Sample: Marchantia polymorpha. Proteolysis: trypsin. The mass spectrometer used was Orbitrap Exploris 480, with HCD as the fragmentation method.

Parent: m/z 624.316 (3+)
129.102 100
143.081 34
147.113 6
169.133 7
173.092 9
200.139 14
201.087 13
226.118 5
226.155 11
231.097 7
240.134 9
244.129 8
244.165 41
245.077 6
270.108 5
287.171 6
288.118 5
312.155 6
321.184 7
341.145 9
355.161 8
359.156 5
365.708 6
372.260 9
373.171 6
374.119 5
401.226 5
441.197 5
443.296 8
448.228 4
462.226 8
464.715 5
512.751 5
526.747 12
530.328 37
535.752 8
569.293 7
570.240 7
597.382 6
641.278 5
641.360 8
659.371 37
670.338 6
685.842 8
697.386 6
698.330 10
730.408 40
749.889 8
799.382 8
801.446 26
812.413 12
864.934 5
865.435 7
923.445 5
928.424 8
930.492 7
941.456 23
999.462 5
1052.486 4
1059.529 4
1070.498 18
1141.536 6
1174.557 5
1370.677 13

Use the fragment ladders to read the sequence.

The precursor at m/z 624.316, charge 3+, has a neutral mass of 1869.926 Da.

In the y series, reading runs from the C-terminus and begins at water plus a proton (19.018):
y1 147.113: +128.095 = K
y2 244.165: +97.052 = P
y3 372.260: +128.095 = K
y4 443.296: +71.036 = A
y5 530.328: +87.032 = S
y6 659.371: +129.043 = E
y7 730.408: +71.037 = A
y8 801.446: +71.038 = A
y9 930.492: +129.046 = E
y10 1059.529: +129.037 = E
y11 1174.557: +115.028 = D
y13 1370.677: +196.120 = a gap, perhaps P + V
Difference between MH+ and the last y ion: 500.26 = a gap, left open

The b-ion series, read from the N-terminus, with a start of 1.007 (one proton):
b2 143.081: +142.074 = perhaps A + A
b3 244.129: +101.048 = T
b4 373.171: +129.042 = E
b(n) 697.386: +324.215 = a gap, left open
b(n) 812.413: +115.027 = D
b(n) 941.456: +129.043 = E
b(n) 1070.498: +129.042 = E
b(n) 1141.536: +71.038 = A

From b 373.171, y 1370.677 and the neutral mass: 128.09 = K

These steps get as far as (142.074 Da)TEK(196.120 Da)DEEAAESAKPK, leaving the gaps open.

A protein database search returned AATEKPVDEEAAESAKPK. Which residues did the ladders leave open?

AA weighs 142.074, for the gap of 142.074.
PV weighs 196.121, for the gap of 196.120.
The peptide's calculated mass is 1869.932 Da.

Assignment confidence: firm
Peak annotations: {"129.10": "y1-H2O", "143.08": "b2", "147.11": "y1", "173.09": "AT internal", "200.14": "AK internal", "201.09": "EA internal", "226.12": "b3-H2O", "226.16": "y2-H2O", "231.10": "TE internal", "244.13": "b3", "244.17": "y2", "245.08": "DE internal", "270.11": "AES-H2O internal", "287.17": "SAK internal", "288.12": "AES internal", "312.16": "PVD internal", "321.18": "y6-H2O^2", "355.16": "b4-H2O", "359.16": "AAES internal", "365.71": "y7^2", "372.26": "y3", "373.17": "b4", "374.12": "DEE internal", "401.23": "y8^2", "441.20": "PVDE internal", "443.30": "y4", "462.23": "b9-H2O^2", "526.75": "b10-H2O^2", "530.33": "y5", "535.75": "b10^2", "570.24": "PVDEE internal", "641.28": "PVDEEA internal", "641.36": "y6-H2O", "659.37": "y6", "685.84": "y13^2", "697.39": "b7", "730.41": "y7", "749.89": "y14^2", "801.45": "y8", "812.41": "b8", "864.93": "y16^2", "865.44": "y16^2 iso1", "923.45": "b9-H2O", "930.49": "y9", "941.46": "b9", "1052.49": "b10-H2O", "1059.53": "y10", "1070.50": "b10", "1141.54": "b11", "1174.56": "y11", "1370.68": "y13"}